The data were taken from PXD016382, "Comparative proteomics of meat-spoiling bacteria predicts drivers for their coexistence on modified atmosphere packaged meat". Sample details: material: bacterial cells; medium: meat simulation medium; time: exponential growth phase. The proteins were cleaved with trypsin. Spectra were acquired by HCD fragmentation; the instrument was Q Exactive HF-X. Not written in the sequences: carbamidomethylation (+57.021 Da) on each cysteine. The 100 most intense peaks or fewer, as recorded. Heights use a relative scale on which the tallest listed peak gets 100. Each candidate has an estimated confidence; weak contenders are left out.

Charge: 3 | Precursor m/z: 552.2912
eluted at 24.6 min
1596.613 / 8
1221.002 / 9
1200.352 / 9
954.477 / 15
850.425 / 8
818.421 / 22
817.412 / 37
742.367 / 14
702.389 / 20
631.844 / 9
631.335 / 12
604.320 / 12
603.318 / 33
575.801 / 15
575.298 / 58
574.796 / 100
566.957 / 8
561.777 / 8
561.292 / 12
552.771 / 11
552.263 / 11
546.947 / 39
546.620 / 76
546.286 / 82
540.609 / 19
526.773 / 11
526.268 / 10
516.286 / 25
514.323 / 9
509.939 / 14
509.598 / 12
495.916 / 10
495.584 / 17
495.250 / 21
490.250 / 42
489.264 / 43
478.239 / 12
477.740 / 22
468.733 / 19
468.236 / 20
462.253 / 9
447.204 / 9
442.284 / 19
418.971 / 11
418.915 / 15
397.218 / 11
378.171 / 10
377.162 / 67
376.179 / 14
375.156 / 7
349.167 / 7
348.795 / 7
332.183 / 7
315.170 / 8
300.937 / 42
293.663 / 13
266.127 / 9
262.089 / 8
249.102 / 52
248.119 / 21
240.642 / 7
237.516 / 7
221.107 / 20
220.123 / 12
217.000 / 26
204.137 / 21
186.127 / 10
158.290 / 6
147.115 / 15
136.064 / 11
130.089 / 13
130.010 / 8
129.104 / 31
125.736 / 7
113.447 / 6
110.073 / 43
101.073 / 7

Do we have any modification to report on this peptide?
No reportable modification.

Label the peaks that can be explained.
a1 at 101.073; imm. H at 110.073; y1-H2O at 129.104; y1-NH3 at 130.089; y1 at 147.115; y2-H2O at 186.127; y2 at 204.137; b2-H2O at 248.119; b2-NH3 at 249.102; b2 at 266.127; b5-H2O^2+ at 293.663; y3-NH3 at 315.170; b3-H2O at 376.179; b3-NH3 at 377.162; internal-PPHD at 447.204; b8-H2O^2+ at 468.236; y9^2+ at 477.740; y9^2+ M+1 at 478.239; b4-H2O at 489.264; b4-NH3 at 490.250; y5 at 516.286; y10^2+ at 526.268; b9^2+ at 526.773; parent-H2O^3+ at 546.286; parent-H2O^3+ M+1 at 546.620; b10-H2O^2+ at 561.292; b10-NH3^2+ at 561.777; y11^2+ at 574.796; y11^2+ M+1 at 575.298; y11^2+ M+2 at 575.801; y6 at 603.318; y6 M+1 at 604.320; y12^2+ at 631.335; y7 at 702.389; y8 at 817.412; y8 M+1 at 818.421; y9 at 954.477

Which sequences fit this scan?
{"QHQLPPHDVSPSQGK": "99%"}

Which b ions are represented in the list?
b2 and b9.

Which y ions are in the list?
y1, y2, y5, y6, y7, y8, y9, y10, y11 and y12.